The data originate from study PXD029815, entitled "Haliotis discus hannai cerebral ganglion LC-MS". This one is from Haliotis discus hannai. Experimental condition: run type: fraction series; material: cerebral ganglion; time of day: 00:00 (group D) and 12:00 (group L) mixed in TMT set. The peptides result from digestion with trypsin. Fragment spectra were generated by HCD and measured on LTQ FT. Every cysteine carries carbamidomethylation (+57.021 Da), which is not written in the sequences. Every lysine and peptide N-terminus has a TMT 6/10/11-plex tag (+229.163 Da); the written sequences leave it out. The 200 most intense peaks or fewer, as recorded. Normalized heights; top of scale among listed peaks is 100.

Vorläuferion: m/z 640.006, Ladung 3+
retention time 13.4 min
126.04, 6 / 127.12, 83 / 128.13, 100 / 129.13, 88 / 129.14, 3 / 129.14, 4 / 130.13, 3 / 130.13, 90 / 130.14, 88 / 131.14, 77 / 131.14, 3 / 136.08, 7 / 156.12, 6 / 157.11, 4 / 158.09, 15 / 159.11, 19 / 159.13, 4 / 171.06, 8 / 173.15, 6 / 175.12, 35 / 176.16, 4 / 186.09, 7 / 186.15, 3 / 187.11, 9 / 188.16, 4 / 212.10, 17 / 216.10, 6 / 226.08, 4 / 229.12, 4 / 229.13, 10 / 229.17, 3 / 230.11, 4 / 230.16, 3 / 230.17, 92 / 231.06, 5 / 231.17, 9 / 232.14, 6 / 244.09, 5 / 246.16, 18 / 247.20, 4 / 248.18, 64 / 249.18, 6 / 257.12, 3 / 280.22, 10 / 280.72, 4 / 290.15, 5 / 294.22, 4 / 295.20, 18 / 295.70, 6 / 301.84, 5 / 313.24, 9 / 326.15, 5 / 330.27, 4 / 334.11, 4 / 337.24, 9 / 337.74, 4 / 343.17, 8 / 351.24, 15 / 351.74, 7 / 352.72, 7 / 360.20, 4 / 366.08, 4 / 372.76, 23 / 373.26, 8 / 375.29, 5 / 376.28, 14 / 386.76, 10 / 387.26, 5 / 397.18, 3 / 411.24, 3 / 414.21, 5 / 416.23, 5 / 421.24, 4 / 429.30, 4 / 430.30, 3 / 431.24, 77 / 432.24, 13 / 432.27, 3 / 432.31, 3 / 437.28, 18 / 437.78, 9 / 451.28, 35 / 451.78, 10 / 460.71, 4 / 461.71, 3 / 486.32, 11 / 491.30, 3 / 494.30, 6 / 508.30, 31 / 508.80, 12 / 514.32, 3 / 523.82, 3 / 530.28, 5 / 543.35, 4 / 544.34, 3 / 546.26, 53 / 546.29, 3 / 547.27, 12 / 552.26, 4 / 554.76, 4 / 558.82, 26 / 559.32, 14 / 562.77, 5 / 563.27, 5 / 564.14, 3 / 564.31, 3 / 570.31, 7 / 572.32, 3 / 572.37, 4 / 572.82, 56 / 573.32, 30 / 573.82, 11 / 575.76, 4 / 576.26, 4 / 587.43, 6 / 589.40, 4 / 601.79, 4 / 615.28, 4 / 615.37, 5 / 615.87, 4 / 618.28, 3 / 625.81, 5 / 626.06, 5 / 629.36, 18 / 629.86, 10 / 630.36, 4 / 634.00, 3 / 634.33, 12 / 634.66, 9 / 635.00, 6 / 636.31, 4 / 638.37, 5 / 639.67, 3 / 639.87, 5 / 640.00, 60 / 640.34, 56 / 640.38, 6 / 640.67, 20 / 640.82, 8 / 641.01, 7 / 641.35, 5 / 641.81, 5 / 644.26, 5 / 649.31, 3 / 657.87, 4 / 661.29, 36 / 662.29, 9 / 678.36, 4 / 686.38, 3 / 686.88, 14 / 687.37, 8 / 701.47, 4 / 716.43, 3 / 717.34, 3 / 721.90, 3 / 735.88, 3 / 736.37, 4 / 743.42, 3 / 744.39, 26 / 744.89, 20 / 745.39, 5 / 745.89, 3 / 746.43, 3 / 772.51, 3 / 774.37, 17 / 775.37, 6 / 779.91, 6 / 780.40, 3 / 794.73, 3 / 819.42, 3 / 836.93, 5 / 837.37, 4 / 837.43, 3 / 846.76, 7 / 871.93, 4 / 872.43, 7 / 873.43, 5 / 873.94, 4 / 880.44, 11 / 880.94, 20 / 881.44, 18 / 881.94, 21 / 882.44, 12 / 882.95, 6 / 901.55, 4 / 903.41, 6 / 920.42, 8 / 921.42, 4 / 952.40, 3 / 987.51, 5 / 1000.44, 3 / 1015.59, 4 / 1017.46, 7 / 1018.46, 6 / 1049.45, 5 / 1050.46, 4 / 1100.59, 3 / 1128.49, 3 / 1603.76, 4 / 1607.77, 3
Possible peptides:
  KNAENELN[Deamidated]DANAR 0.99
Mods: deamidation on N8
Chemical formula: C73[13C]8H134N22[15N]2O29
Calculated monoisotopic mass: 1916.9958 Da
Intensity explained: 67%
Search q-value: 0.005
Observed mass: 1916.996 Da
Order not shown by the fragments: none
What each peak is:
127.12: reporter
128.13: reporter
129.13: reporter
129.14: reporter
129.14: reporter
130.13: reporter
130.13: reporter
130.14: reporter
131.14: reporter
131.14: reporter
157.11: y1-H2O
158.09: y1-NH3
175.12: y1
186.09: int. NA
216.10: int. EN-CO
226.08: int. EN-H2O
229.12: int. LN[Deamidated]
229.13: y2-NH3
230.17: tag ion
231.06: int. N[Deamidated]D
231.17: tag ion M+1
244.09: int. EN
246.16: y2
257.12: int. ANA
294.22: b1²⁺
343.17: y3-NH3
351.24: b2²⁺
351.74: b2²⁺ M+1
360.20: y3
386.76: b3²⁺
387.26: b3²⁺ M+1
414.21: y4-NH3
431.24: y4
432.24: y4 M+1
451.28: b4²⁺
451.78: b4²⁺ M+1
508.30: b5²⁺
508.80: b5²⁺ M+1
546.26: y5
547.27: y5 M+1
564.31: b6-NH3²⁺
572.82: b6²⁺
573.32: b6²⁺ M+1
573.82: b6²⁺ M+2
587.43: b1
629.36: b7²⁺
629.86: b7²⁺ M+1
630.36: b7²⁺ M+2
634.00: parent-H2O³⁺
634.33: parent-NH3³⁺
634.66: parent-NH3³⁺ M+1
635.00: parent-NH3³⁺ M+2
640.00: parent³⁺
640.34: parent³⁺ M+1
640.67: parent³⁺ M+2
641.01: parent³⁺ M+3
644.26: y6-NH3
661.29: y6
662.29: y6 M+1
678.36: b8-NH3²⁺
686.88: b8²⁺
687.37: b8²⁺ M+1
701.47: b2
735.88: b9-NH3²⁺
744.39: b9²⁺
744.89: b9²⁺ M+1
745.39: b9²⁺ M+2
745.89: b9²⁺ M+3
772.51: b3
774.37: y7
775.37: y7 M+1
779.91: b10²⁺
780.40: b10²⁺ M+1
836.93: b11²⁺
837.43: b11²⁺ M+1
901.55: b4
903.41: y8
1000.44: y9-NH3
1015.59: b5
1017.46: y9
1018.46: y9 M+1
1128.49: y10-H2O